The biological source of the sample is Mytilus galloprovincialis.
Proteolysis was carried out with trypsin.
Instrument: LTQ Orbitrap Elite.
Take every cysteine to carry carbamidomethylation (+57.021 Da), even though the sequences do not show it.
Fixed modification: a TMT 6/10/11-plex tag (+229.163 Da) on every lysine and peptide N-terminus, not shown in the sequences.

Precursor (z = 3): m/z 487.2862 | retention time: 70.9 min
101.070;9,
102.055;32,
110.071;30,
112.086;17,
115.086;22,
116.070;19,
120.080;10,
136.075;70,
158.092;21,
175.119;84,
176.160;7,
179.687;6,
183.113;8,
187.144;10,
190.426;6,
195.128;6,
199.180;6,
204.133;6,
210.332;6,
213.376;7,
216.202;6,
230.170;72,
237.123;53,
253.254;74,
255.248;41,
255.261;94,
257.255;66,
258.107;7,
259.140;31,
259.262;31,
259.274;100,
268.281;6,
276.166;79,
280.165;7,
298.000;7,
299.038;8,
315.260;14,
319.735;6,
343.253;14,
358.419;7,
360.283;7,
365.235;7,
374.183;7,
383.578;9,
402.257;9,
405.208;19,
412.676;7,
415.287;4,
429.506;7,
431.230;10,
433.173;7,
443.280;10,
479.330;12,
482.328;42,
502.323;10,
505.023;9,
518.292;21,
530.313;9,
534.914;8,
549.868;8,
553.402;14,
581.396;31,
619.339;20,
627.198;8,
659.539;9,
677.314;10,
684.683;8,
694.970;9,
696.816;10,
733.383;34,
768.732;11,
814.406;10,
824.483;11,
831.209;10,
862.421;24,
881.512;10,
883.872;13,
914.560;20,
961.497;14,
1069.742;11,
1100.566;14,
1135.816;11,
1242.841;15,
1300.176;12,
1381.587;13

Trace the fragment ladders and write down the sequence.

Taking the precursor at m/z 487.2862 with its charge of 3+, we get a neutral mass of 1458.837 Da.

y ions: C-terminus first, starting mass water plus a proton (19.018):
y1 175.119: +156.101 = R
y2 276.166: +101.047 = T
y3 405.208: +129.042 = E
y4 518.292: +113.084 = L/I
y5 619.339: +101.047 = T
y6 733.383: +114.044 = N
y7 862.421: +129.038 = E
y8 961.497: +99.076 = V
From the final y ion to the whole peptide (MH+): 498.35 = perhaps L/I + R, after taking off the terminal +229.16 (order unknown)

Sequence with mass gaps: (498.35 Da)VENTLETR. I and L are not distinguished.

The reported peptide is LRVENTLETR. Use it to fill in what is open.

- (tmt)-LR: calculated 498.348, observed 498.35
The whole peptide comes to 1458.836 Da, against 1458.837 measured.

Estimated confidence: very high
Peak identities: 102.055 -> imm(E), 112.086 -> imm(R-NH3), 158.092 -> y1-NH3, 175.119 -> y1, 230.170 -> cleaved tag, 259.140 -> y2-NH3, 276.166 -> y2, 315.260 -> a1, 343.253 -> b1, 405.208 -> y3, 482.328 -> b2-NH3, 518.292 -> y4, 581.396 -> b3-NH3, 619.339 -> y5, 733.383 -> y6, 824.483 -> b5-NH3, 862.421 -> y7, 961.497 -> y8, 1100.566 -> y9-NH3